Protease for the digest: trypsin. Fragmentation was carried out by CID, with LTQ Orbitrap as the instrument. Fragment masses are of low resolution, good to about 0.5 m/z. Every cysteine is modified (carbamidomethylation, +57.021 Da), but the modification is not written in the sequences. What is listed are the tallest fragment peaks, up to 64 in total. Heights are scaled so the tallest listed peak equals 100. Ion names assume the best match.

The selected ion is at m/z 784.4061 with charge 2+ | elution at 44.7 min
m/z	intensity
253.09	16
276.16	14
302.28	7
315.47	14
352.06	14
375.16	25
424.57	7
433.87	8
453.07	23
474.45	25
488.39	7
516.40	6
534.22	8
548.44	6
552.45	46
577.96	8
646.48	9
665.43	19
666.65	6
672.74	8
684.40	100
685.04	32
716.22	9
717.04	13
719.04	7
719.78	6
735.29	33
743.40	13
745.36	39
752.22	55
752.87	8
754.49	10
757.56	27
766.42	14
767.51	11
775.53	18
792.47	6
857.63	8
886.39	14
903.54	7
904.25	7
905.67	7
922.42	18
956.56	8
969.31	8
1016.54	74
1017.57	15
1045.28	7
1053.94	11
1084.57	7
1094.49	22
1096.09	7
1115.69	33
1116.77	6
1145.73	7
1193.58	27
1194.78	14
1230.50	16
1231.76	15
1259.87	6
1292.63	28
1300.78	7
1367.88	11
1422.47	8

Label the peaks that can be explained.
y2 (276.16); y3 (375.16); y4 (474.45); y6 (646.48); y8 (903.54); y9 (1016.54); y10 (1115.69); y11 (1230.50); y12 (1367.88); y12²⁺ (684.40); y13²⁺ (735.29); b4 (453.07); b5 (552.45); b6 (665.43); b8 (922.42); b10 (1094.49); b11 (1193.58); b12 (1292.63); y8-NH3 (886.39); b5-H2O (534.22); y9 isotope (1017.57); y10 isotope (1116.77); b11 isotope (1194.78)

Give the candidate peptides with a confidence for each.
VTHDVIQEGDVVEK (99%)

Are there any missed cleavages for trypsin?
There are none.

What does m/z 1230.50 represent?
The peak at m/z 1230.50 belongs to y11, i.e. the last 11 residues (DVIQEGDVVEK), charge 1+.

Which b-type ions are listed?
b4, b5, b6, b8, b10, b11 and b12.

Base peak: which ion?
For m/z 684.40, the assignment is y12²⁺: the last 12 residues (HDVIQEGDVVEK), charge 2+.